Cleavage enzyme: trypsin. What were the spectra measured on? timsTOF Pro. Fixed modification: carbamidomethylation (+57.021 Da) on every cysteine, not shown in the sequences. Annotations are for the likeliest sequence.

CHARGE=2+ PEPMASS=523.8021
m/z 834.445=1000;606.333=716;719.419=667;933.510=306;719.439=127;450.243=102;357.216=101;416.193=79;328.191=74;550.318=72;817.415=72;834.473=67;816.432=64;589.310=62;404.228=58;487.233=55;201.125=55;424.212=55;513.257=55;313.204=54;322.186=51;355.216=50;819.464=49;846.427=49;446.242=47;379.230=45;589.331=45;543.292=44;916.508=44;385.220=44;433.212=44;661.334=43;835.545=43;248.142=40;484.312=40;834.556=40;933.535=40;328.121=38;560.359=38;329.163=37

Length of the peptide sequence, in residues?
It has 10 residues.

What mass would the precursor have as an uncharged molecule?
1045.590 Da = 2 × (m/z − 1.00728).

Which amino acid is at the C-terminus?
Arginine (R)

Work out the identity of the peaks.
322.19,y2
450.24,y4
606.33,y6
719.42,y7
834.45,y8
933.51,y9
433.21,y4-NH3
589.31,y6-NH3
816.43,y8-H2O
817.42,y8-NH3

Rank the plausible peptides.
LVDLGVAGFR
Estimated probability: 0.99